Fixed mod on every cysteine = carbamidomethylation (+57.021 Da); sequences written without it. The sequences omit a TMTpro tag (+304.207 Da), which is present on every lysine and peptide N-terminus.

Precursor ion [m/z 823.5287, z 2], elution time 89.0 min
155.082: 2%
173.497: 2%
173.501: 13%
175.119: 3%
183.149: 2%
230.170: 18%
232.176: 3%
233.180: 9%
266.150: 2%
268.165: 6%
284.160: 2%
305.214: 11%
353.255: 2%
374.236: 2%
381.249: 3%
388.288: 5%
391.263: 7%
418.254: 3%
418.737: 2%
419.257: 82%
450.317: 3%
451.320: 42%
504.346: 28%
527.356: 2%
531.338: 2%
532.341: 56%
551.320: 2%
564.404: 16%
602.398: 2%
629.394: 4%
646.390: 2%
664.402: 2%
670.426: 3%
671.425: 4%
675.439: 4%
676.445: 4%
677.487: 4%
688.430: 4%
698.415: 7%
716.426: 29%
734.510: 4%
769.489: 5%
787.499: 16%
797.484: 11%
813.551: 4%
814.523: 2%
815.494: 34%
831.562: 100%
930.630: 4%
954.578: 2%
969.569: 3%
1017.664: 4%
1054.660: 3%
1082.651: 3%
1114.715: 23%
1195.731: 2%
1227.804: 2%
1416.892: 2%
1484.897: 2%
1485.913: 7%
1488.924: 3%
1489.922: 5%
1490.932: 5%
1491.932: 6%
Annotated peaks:
  451.320 y1
  564.404 y2
  677.487 y3
  734.510 y4
  831.562 y5
  930.630 y6
  1017.664 y7
  1114.715 y8
  1227.804 y9
  419.257 b1
  532.341 b2
  629.394 b3
  716.426 b4
  815.494 b5
  969.569 b7
  1082.651 b8
  1195.731 b9
  698.415 b4-18
  797.484 b5-18
  391.263 a1
  504.346 a2
  688.430 a4
  787.499 a5
  1054.660 a8
  814.523 parent-18^2
  155.082 int. PG
  266.150 int. PSV-18
  268.165 int. PGL
  284.160 int. PSV
  381.249 int. PGLL
  551.320 int. PSVPGL
  305.214 cleaved tag
Putative peptide: NLPSVPGLLK (0.99)
Calculated mass: 1645.0424 Da; Precursor error: +0.3 ppm; Intensity explained: 79%; Cleavages seen: 9 of 9; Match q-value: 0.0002; Protein's organism: Rattus norvegicus; Precursor neutral mass: 1645.043 Da

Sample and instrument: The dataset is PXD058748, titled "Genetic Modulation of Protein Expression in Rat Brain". The origin of the sample is Rattus norvegicus. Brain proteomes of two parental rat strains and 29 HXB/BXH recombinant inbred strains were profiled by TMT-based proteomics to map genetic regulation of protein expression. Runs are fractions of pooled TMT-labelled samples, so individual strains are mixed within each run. Conditions of this sample: material: whole brain. Enzymatic digestion was performed using trypsin. The measurements used Orbitrap Fusion as the mass spectrometer and HCD for fragmentation.